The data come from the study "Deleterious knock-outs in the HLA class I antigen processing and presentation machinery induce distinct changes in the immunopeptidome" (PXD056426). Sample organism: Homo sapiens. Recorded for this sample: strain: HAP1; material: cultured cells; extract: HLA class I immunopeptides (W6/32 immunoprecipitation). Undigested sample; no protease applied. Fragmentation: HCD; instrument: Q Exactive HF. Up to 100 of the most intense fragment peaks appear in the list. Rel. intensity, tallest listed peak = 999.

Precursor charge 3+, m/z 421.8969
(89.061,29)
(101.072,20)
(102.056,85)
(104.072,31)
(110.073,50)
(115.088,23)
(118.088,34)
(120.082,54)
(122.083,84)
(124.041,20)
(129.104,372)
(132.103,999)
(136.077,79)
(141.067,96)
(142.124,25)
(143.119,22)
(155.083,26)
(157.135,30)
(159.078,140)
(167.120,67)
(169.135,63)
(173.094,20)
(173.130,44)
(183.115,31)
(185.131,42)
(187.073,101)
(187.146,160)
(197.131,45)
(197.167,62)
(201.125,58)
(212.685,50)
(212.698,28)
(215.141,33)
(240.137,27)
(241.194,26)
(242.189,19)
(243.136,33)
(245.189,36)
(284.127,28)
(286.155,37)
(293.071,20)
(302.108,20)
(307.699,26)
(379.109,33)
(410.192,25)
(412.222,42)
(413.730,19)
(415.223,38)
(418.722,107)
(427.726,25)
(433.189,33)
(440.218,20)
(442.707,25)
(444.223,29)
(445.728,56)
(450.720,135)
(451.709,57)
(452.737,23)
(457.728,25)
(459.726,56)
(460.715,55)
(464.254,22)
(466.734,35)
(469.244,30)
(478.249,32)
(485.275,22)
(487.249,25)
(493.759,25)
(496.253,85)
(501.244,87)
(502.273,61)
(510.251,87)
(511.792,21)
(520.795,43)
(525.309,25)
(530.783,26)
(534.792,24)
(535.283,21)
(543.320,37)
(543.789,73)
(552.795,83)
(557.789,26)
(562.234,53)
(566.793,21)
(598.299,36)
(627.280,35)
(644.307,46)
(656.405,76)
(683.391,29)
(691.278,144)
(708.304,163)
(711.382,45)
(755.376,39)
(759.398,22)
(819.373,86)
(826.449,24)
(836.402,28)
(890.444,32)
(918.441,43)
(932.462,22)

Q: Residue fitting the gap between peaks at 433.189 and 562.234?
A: The residue matching the gap of 129.045 is glutamate (E), residue mass 129.043.

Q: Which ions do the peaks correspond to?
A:
132.103: y1
691.278: b5
450.720: b7-H2O++
501.244: b8-H2O++
510.251: b8++
819.373: b6
102.056: E immonium
459.726: b7++
562.234: b4
918.441: b7
755.376: b6-CH4SO
286.155: b2
245.189: y2
627.280: b5-CH4SO
433.189: b3
890.444: a7
557.789: b9-H2O++
410.192: b6++
566.793: b9++

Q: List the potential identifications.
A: REM[+15.9949]EEKVTLL
How sure: 99%

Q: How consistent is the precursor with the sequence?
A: The calculated m/z is 421.8920, so the error is +11.7 ppm.

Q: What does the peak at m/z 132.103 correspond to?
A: m/z 132.103 is labelled y1, which refers to the last residue (L), charge 1+.

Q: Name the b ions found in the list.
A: b2, b3, b4, b5, b6, b7, b8 and b9.

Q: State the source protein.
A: Serine/threonine-protein kinase Nek9 (NEK9, Q8TD19), residues 313 to 322.